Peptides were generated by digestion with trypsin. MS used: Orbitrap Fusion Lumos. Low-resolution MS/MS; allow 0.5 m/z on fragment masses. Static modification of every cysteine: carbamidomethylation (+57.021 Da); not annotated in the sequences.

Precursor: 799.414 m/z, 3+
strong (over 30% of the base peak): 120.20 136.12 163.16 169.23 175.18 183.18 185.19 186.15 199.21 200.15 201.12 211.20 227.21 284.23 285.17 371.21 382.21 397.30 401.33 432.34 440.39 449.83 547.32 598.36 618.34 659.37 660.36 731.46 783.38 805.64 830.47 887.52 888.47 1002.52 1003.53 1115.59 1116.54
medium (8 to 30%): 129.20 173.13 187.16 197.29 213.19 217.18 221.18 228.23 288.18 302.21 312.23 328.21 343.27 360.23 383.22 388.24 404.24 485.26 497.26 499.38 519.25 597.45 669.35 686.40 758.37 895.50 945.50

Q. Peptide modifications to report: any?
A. Negative.

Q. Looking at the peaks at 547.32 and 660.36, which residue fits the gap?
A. The gap is 113.04, which matches leucine or isoleucine (L/I), residue mass 113.08.

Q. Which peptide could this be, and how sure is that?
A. QVCNLADPVGQVIDGGLLDSGLR - 99%

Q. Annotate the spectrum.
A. 173.13 [y3++], 175.18 [y1], 288.18 [y2], 328.21 [y3-NH3], 360.23 [a3], 388.24 [b3], 432.34 [y4], 485.26 [b4-NH3], 499.38 [b9++], 547.32 [y5], 660.36 [y6], 669.35 [b6-NH3], 686.40 [b6], 830.47 [y8], 887.52 [y9], 888.47 [y9 iso1], 1002.52 [y10], 1003.53 [y10 iso1], 1115.59 [y11], 1116.54 [y11 iso1]